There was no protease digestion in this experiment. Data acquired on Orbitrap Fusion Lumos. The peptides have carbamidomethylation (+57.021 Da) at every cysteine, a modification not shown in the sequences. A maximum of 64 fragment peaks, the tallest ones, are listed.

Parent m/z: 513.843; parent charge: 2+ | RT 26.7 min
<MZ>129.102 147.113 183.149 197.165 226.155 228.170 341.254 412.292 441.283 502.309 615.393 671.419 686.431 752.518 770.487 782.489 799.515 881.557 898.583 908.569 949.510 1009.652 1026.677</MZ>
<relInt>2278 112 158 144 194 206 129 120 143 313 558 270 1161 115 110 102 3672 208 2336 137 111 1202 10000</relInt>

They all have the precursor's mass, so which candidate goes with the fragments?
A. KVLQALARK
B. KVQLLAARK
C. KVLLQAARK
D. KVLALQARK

Candidate D, KVLALQARK.

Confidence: confident, 99%
Fragment ions:
- 129.10: y1-H2O
- 147.11: y1
- 228.17: b2
- 341.25: b3
- 412.29: b4
- 441.28: y8-NH3++
- 502.31: y4
- 615.39: y5
- 686.43: y6
- 782.49: y7-NH3
- 799.52: y7
- 881.56: y8-NH3
- 898.58: y8
- 1026.68: p